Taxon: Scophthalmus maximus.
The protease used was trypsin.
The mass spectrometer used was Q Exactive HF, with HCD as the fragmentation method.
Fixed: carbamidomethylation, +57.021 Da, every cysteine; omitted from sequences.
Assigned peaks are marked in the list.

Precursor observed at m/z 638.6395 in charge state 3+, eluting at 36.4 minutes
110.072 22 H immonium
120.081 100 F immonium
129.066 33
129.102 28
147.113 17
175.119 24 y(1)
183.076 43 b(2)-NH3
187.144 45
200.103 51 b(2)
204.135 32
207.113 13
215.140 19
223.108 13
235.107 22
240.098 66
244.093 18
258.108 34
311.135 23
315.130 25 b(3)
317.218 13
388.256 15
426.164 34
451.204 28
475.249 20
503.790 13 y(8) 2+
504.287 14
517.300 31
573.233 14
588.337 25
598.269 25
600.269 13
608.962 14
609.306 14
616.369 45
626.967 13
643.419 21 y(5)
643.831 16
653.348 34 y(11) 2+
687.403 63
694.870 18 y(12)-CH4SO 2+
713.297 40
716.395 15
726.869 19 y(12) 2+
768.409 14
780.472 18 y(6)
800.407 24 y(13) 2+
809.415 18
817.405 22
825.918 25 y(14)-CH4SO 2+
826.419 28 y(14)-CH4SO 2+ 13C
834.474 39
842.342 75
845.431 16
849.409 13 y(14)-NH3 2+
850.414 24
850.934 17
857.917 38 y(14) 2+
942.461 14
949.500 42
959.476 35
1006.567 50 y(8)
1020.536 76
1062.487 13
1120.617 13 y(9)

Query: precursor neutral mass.
With 1.00728 as the proton mass, (m/z − 1.00728) × 3 = 1912.897 Da.

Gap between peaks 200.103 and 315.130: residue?
Observed 115.027, residue mass 115.027, matched to aspartate (D).

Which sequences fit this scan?
AQDFM[Oxidation]ANNPEHLELLR, 90%
Probably co-isolated: EQADFAVEALGK (2+, m/z 639.33): 147.113 [y(1)]; 204.135 [y(2)]; 258.108 [b(2)]; 317.218 [y(3)]; 388.256 [y(4)]; 517.300 [y(5)]; 616.369 [y(6)]; 687.403 [y(7)]; 834.474 [y(8)]; 949.500 [y(9)]; 1020.536 [y(10)]